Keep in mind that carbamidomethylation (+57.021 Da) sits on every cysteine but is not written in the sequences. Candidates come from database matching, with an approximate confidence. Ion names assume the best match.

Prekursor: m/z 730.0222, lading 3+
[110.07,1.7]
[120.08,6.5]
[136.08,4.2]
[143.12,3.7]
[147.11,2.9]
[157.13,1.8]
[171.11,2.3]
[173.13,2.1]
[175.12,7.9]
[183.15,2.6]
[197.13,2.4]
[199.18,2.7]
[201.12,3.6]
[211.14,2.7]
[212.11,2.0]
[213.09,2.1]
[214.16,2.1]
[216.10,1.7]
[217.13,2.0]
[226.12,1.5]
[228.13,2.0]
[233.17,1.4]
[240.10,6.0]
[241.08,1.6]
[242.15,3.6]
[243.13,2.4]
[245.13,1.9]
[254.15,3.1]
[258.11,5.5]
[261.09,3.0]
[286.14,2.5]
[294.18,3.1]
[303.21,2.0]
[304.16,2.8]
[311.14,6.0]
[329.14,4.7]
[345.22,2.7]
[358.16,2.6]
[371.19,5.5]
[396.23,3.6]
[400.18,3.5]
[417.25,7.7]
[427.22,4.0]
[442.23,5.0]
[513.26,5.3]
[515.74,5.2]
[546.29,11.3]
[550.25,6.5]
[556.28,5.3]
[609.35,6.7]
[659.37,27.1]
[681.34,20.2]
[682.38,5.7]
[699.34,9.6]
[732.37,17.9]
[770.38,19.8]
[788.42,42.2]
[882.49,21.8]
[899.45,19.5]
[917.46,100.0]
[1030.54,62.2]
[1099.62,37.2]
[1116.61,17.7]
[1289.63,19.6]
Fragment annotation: 175.12 -> y1; 214.16 -> LQ-CO internal; 240.10 -> b2-H2O; 241.08 -> b2-NH3; 242.15 -> LQ internal; 243.13 -> LE internal; 258.11 -> b2; 261.09 -> ME internal; 304.16 -> y2; 311.14 -> b3-H2O; 329.14 -> b3; 371.19 -> LQE internal; 417.25 -> y3; 442.23 -> b4; 546.29 -> y4; 659.37 -> y5; 699.34 -> b6; 770.38 -> b7; 788.42 -> y6; 899.45 -> y7-H2O; 917.46 -> y7; 1030.54 -> y8
Sequence: EQALQEAMEQLEQ[+0.9840]LELER
How sure: 99%
Error: +3.8 ppm
Explained intensity: 59%
Backbone bonds with an ion: 13 of 17
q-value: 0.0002
Protein match: Switch-associated protein 70 (SWAP70, Q9UH65)
Protein positions: 493-510
Taxon: Homo sapiens
Neutral mass: 2187.045 Da
Order not shown by the fragments: E1-Q2, Q5-E6, M8-Q10

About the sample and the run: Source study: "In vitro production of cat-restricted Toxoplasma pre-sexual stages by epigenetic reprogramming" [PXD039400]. Species listed for the study: Homo sapiens and Toxoplasma gondii RH. The sample: strain: RH AP2XII-1 mAID / AP2XI-2 mAID; material: infected human foreskin fibroblast cells; genotype: AP2XII-1 and AP2XI-2 conditional double knockdown (auxin-inducible degron); treatment: indole-3-acetic acid (AP2 depletion); time: 48 h; medium: DMEM with 10% fetal bovine serum. Peptides were generated by digestion with trypsin. Which instrument? Q Exactive HF.